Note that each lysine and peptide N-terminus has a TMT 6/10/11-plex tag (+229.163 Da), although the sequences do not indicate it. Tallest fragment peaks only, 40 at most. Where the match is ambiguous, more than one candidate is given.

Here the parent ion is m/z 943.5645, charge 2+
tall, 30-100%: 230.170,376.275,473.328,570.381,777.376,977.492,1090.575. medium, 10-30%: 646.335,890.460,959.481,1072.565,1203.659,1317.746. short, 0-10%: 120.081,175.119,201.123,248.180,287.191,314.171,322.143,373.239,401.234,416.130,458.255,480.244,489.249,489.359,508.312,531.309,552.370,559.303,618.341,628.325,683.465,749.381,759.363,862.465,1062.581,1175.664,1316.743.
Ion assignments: {"201.123": "internal-IS", "230.170": "cleaved tag", "287.191": "b1", "373.239": "a2", "376.275": "y1", "401.234": "b2", "458.255": "b3", "473.328": "y2", "531.309": "a4", "552.370": "y3-H2O", "559.303": "b4", "570.381": "y3", "618.341": "a5", "628.325": "b5-H2O", "646.335": "b5", "683.465": "y4", "749.381": "a6", "759.363": "b6-H2O", "777.376": "b6", "862.465": "a7", "890.460": "b7", "959.481": "b8-H2O", "977.492": "b8", "1062.581": "a9", "1072.565": "b9-H2O", "1090.575": "b9", "1175.664": "a10", "1203.659": "b10", "1316.743": "b11", "1317.746": "b11 13C"}
Plausible peptides:
1) GNGTSMISLIIPPK 0.99
Precursor mass error: +1.7 ppm
Intensity explained: 93%
Backbone bonds with an ion: 13 of 13
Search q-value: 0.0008
From protein: Eukaryotic peptide chain release factor subunit 1 (eRF1, Q9VPH7)
Protein positions: 29-42
Residues whose order the peaks leave open: none

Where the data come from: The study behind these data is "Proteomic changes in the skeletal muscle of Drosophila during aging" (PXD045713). Sampled organism(s): Drosophila melanogaster. Experimental condition: run type: fraction series; strain: w1118; material: thorax (skeletal muscle), male; mixed conditions: age 1 week and 8 weeks; fraction: 14. Digest: trypsin. Instrument = Orbitrap Fusion; fragmentation = HCD.